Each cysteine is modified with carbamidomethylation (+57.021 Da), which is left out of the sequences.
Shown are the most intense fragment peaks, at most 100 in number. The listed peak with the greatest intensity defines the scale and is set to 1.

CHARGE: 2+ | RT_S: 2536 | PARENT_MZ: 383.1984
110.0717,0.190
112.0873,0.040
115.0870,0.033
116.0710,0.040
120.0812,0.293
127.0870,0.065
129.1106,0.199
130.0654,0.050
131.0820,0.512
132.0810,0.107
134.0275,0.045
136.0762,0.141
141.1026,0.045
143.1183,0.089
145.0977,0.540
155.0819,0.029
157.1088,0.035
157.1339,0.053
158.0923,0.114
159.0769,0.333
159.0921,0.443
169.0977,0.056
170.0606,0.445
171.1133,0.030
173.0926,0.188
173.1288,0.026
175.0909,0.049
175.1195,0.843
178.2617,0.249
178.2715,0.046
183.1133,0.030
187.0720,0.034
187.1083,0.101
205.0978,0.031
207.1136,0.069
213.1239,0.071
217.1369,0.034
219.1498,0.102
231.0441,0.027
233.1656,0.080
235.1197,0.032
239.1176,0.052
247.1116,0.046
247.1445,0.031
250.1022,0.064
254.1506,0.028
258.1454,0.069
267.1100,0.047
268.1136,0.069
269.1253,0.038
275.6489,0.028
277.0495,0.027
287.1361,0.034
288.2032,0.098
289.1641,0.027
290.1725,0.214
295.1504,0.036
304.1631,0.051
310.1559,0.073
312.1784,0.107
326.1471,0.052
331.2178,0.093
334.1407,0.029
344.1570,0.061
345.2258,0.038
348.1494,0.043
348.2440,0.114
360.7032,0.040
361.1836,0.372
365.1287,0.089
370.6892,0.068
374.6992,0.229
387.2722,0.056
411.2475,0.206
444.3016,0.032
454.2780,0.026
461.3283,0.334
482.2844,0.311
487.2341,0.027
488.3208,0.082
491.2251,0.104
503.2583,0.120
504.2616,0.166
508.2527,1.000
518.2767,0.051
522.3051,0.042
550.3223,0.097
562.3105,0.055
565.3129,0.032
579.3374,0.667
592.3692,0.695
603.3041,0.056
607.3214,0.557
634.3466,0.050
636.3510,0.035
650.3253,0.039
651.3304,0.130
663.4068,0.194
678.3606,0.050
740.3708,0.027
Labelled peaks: y1 +R (175.12), y2 +E (304.16), y3 +G (361.18), y4 +F (508.25), y5 +V (607.32), y6 +A (678.36), b2 +SA (159.08), b3 +V (258.15), y1-18 (157.11), y1-17 (158.09), y2-17 (287.14), y3-17 (344.16), y4-17 (491.23), a2 (131.08), internal FGE (334.14), immonium R-17 (112.09), immonium F (120.08)
Match: SAVFGER
How sure: secure
Alternatives: n/a
Molecular formula: C33H52N10O11
Calculated monoisotopic mass: 764.3817 Da
Precursor error: +0.7 ppm
Intensity explained: 33%
Backbone bonds with an ion: 6 of 6
Protein's organism: Rhizobium etli
Neutral mass: 764.382 Da
Stretches of unproven order: none

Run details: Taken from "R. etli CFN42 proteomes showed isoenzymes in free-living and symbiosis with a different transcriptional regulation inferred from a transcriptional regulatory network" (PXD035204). Source organism: Rhizobium etli CFN 42. Experimental condition: strain: CFN42; material: free-living cells; setting: free-living culture; time: 6 h growth; medium: minimal medium with ammonium chloride and succinate. For digestion, trypsin was used. Spectra were recorded on LTQ using HCD fragmentation.